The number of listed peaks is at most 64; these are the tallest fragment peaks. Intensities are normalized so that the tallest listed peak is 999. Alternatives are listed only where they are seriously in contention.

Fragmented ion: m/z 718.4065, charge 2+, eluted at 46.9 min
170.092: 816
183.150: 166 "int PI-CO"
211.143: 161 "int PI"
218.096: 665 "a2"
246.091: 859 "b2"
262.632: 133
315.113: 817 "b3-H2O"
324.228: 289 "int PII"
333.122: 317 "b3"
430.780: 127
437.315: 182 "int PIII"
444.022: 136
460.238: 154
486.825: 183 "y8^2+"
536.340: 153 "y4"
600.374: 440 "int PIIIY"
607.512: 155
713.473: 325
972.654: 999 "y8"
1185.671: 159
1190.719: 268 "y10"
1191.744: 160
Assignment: NMSMPIIIYLIK
Confidence: 90%
Other contenders: n/a
Molecular formula: C67H114N14O16S2; Calculated mass: 1434.7979 Da; Mass error: +0.4 ppm; Explained intensity: 72%; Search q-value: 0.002

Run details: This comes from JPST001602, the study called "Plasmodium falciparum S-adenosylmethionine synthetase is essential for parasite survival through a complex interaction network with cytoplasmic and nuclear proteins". Experimental condition: organism: Plasmodium falciparum; strain: NF54; extract: streptavidin pull-down of biotinylated proteins; method: nanoLC-MS/MS Orbitrap Exploris 480 DDA positive mode. Proteins were cut into peptides with trypsin. Fragment ions were generated by HCD.